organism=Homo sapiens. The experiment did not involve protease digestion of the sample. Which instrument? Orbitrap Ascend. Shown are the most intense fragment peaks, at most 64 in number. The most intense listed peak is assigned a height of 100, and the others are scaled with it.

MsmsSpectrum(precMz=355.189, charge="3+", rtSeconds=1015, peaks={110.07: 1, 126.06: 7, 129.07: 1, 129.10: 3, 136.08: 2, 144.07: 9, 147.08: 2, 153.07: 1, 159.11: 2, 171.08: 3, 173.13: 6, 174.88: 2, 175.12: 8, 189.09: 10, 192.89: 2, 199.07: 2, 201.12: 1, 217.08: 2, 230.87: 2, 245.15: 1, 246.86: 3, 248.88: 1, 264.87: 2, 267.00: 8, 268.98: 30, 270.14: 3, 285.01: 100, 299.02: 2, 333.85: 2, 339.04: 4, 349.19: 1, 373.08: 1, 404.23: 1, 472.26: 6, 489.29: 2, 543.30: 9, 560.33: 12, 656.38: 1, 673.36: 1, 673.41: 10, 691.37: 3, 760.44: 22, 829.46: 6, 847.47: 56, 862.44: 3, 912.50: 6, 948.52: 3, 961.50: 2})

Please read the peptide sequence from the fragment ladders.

The precursor's neutral mass is 1062.545 Da, given m/z 355.189 and charge 3+.

y series, C-terminal end first, starting from the mass of water plus a proton (19.018):
y1 175.12: +156.10 = R
y(n) 489.29: +314.17 = a gap consistent with K + W
y(n) 560.33: +71.04 = A
y(n) 673.41: +113.08 = L/I
y(n) 760.44: +87.03 = S
y(n) 847.47: +87.03 = S
y(n) 948.52: +101.05 = T
Last y -> MH+ (whole peptide): 115.03 = D

These steps get as far as DTSSLA[314.17]R, leaving the gaps open. Leu and Ile weigh the same, so both are written L.

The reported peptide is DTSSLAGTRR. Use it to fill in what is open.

314.17: GTR, 314.170 by calculation
The whole peptide comes to 1062.542 Da, against 1062.545 measured.

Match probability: 0.99
Assigned peaks:
129.07	int AG
173.13	int SL-CO
175.12	y1
189.09	a2
199.07	b2-H2O
201.12	int SL
217.08	b2
245.15	y4++
349.19	p-H2O+++
472.26	y4-NH3
489.29	y4
543.30	y5-NH3
560.33	y5
656.38	y6-NH3
673.41	y6
760.44	y7
829.46	y8-H2O
847.47	y8
948.52	y9